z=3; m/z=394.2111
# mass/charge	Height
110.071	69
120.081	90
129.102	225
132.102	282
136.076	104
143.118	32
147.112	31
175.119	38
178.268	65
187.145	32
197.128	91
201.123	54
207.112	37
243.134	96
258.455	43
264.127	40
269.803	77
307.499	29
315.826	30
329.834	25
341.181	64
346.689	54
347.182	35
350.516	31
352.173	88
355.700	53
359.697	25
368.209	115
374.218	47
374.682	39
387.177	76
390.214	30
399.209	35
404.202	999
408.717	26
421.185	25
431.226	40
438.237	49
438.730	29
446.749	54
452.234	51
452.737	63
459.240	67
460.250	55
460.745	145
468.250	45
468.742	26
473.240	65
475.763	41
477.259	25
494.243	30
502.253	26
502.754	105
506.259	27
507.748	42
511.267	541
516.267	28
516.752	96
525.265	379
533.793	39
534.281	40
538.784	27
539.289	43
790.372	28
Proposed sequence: NQRHRDLEL (very strong)
Modified residues: none
Calculated mass: 1179.6109 Da
Mass error: +0.5 ppm
Explained intensity: 42%
Bonds covered: 6 of 8
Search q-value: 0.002
From protein: Homocysteine-responsive endoplasmic reticulum-resident ubiquitin-like domain member 1 protein (HERPUD1, Q15011)
Residues: 18-26
Protein's organism: Homo sapiens
Measured neutral mass: 1179.611 Da
Order not fixed by the main ion series: Q2-R3, H4-R5
Peak annotations:
m/z 110.071: immonium H
m/z 132.102: y1
m/z 243.134: y2-18
m/z 346.689: b5(2+)
m/z 399.209: b3
m/z 404.202: b6(2+)
m/z 452.234: b7-17(2+)
m/z 460.745: b7(2+)
m/z 516.752: b8-17(2+)
m/z 525.265: b8(2+)
m/z 533.793: y8(2+)
m/z 790.372: b6-17

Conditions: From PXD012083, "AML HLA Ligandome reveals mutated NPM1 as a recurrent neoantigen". Sample origin: Homo sapiens. Recorded for this sample: clinical group: acute myeloid leukemia; extract: HLA-bound peptides (immunoprecipitation). The peptides under study were measured in the absence of a protease digestion step. For these spectra the fragmentation method was HCD.